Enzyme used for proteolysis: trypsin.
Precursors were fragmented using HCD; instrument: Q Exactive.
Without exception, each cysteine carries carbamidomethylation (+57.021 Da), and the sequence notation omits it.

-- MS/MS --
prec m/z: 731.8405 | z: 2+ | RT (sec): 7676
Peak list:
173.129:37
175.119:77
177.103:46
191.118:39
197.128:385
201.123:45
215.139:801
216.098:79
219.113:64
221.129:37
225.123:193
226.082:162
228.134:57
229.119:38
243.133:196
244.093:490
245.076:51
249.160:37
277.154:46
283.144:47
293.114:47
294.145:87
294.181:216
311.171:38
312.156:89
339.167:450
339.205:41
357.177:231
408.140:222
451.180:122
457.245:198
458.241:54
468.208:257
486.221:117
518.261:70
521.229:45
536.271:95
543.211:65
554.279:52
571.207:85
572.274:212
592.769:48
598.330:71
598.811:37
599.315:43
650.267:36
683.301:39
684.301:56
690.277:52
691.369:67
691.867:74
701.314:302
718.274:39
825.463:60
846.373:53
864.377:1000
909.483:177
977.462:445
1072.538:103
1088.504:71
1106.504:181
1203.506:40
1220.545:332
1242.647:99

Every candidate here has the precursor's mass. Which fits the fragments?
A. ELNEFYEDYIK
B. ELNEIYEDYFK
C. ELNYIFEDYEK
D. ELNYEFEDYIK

Result: B, ELNEIYEDYFK. Number of matched b and y ions: 7 for A, 11 for B, 5 for C and 5 for D.

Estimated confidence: confident, 99%
Peak labels:
  215.139 a2
  216.098 int NE-CO
  225.123 b2-H2O
  226.082 int NE-H2O
  228.134 int LN
  243.133 b2
  244.093 int NE
  245.076 int ED
  277.154 y2-NH3
  293.114 int YE
  294.181 y2
  339.167 b3-H2O
  357.177 b3
  408.140 int YED
  457.245 y3
  468.208 b4-H2O
  486.221 b4
  571.207 int YEDY
  572.274 y4
  683.301 y5-H2O
  701.314 y5
  846.373 y6-H2O
  864.377 y6
  977.462 y7
  1088.504 y8-H2O
  1106.504 y8
  1220.545 y9